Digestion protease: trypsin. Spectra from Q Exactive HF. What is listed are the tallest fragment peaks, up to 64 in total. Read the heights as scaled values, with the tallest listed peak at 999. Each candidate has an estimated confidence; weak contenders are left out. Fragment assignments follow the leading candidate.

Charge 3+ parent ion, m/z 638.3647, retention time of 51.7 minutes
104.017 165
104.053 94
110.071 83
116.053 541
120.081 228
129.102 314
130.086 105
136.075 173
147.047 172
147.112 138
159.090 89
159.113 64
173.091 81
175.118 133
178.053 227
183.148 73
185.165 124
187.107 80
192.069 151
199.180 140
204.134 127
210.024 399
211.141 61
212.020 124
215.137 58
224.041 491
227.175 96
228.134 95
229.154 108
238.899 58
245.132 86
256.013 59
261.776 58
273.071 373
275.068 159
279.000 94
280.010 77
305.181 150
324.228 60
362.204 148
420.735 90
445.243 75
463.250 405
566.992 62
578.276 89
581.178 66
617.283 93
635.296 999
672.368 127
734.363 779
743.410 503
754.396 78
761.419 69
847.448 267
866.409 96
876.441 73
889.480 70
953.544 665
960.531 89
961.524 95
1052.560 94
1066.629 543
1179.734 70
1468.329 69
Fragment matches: 147.11 y(1) +K, 204.13 y(2) +G, 305.18 y(3) +T, 362.20 y(4) +G, 463.25 y(5) +T, 578.28 y(6) +D, 635.30 y(7) +G, 734.36 y(8) +V, 847.45 y(9) +I, 960.53 y(10) +L, 672.37 b(6), 743.41 b(7) +A, 420.74 b(8)^2 +P, 953.54 b(9) +L, 1066.63 b(10) +L, 129.10 y(1)-H2O, 130.09 y(1)-NH3, 187.11 y(2)-NH3, 173.09 y(4)-NH3^2, 445.24 y(5)-H2O, 617.28 y(7)-H2O, 183.15 int. PL-CO, 199.18 int. LL-CO, 211.14 int. PL, 227.18 int. LL, 245.13 int. ML, 324.23 int. PLL, 104.05 imm M
Candidates, best first:
1. KLAMLDAPLLIVGDTGTGK (toss-up)
2. KLAMLDAPLLLVGDTGTGK (toss-up)
Mass alone cannot separate the I and L versions.
Precursor neutral mass: 1912.072 Da